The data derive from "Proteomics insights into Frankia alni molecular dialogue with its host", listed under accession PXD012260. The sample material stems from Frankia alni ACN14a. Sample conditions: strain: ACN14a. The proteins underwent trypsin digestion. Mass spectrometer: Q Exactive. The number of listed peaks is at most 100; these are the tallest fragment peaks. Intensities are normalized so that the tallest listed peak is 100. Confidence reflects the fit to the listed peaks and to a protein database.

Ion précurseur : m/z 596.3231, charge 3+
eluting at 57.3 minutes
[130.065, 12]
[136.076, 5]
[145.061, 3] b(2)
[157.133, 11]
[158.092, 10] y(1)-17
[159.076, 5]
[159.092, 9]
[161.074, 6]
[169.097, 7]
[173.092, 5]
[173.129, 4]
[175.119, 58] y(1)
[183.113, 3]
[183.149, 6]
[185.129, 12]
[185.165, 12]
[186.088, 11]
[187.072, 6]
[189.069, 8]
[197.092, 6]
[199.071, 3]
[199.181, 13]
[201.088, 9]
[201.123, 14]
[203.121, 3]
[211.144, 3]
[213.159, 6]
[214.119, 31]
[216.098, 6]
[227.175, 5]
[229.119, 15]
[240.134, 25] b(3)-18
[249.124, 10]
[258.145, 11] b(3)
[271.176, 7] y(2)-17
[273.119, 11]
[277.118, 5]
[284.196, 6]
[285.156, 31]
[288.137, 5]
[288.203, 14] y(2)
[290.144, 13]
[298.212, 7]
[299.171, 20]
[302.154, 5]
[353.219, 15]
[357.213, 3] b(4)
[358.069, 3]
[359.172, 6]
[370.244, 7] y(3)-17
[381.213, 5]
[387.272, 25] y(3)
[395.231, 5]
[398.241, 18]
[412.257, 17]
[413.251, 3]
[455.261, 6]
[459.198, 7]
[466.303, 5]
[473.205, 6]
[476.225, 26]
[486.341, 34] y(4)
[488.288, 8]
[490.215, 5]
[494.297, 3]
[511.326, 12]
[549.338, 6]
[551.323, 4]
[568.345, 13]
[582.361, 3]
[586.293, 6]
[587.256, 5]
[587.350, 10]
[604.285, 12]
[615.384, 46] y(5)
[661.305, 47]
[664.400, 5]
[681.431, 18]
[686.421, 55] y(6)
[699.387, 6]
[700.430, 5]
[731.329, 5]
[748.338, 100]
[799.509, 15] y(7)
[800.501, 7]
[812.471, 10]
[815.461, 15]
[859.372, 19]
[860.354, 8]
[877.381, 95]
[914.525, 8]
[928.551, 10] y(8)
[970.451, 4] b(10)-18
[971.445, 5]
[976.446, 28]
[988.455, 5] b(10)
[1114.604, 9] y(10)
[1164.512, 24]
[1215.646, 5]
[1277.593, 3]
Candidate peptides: {"GSLVNTTGEELAEVVLR": "99%"}
Molecular formula: C76H131N21O28
Mass error: +0.1 ppm
Matched intensity: 26%
Source protein: Probable acetyl-CoA acetyltransferase (FRAAL3973, Q0RIQ2)
Location: 20-36
Residues the ladder does not order: G1-S2, N5-T7, G8-E9
Likely interfering peptide: VNAILIGMVESGQWDR (3+, m/z 596.64): 214.119: b(2); 285.156: b(3); 290.144: y(2); 398.241: b(4); 476.225: y(3); 511.326: b(5); 604.285: y(4); 661.305: y(5); 681.431: b(7); 748.338: y(6); 812.471: b(8); 877.381: y(7); 976.446: y(8); 1164.512: y(10); 1277.593: y(11)